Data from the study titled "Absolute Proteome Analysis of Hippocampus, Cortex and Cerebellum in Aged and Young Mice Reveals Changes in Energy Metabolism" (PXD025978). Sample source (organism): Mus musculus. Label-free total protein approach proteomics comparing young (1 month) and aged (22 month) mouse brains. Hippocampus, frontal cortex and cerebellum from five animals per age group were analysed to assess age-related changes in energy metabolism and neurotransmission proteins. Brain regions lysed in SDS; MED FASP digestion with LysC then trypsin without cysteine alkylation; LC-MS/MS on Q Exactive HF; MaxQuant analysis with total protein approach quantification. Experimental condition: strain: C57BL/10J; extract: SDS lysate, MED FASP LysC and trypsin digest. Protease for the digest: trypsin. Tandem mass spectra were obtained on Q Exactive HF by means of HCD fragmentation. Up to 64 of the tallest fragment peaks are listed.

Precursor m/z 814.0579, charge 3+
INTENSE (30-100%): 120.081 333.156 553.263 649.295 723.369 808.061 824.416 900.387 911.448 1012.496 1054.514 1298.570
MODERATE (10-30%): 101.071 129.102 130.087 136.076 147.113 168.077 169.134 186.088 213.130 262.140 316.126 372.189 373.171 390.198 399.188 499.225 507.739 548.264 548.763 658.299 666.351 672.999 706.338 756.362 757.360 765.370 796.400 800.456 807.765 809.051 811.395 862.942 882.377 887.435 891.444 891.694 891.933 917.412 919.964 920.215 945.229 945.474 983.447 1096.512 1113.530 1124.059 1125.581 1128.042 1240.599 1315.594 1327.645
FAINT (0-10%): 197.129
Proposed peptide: QGFPDRESPVSDLTSTGLYQDK
Reliability: very high
Intensity explained: 81%; Backbone bonds with an ion: 16 of 21; Protein's organism: Mus musculus; Precursor neutral mass: 2439.152 Da; Residues whose order the peaks leave open: Q1-G2, P4-S8
Peaks accounted for:
| m/z | ion |
|---|---|
| 101.071 | a1 |
| 120.081 | imm. F |
| 129.102 | y1-H2O |
| 130.087 | y1-NH3 |
| 136.076 | imm. Y |
| 147.113 | y1 |
| 168.077 | b2-H2O |
| 169.134 | int(PV-CO) |
| 186.088 | b2 |
| 197.129 | int(PV) |
| 262.140 | y2 |
| 316.126 | b3-NH3 |
| 333.156 | b3 |
| 372.189 | y3-H2O |
| 373.171 | y3-NH3 |
| 390.198 | y3 |
| 399.188 | int(PVSD) |
| 499.225 | b9-NH3++ |
| 507.739 | b9++ |
| 548.264 | b10-H2O++ |
| 548.763 | b10-H2O++ 13C |
| 553.263 | y4 |
| 649.295 | b12-H2O++ |
| 658.299 | b12++ |
| 666.351 | y5 |
| 706.338 | y6-NH3 |
| 723.369 | y6 |
| 756.362 | b14-H2O++ |
| 765.370 | b14++ |
| 808.061 | prec-H2O+++ |
| 824.416 | y7 |
| 900.387 | b8-NH3 |
| 911.448 | y8 |
| 917.412 | b8 |
| 1012.496 | y9 |
| 1054.514 | y19++ |
| 1096.512 | b10-NH3 |
| 1113.530 | b10 |
| 1125.581 | y10 |
| 1128.042 | y20++ |
| 1240.599 | y11 |
| 1298.570 | b12-NH3 |
| 1315.594 | b12 |
| 1327.645 | y12 |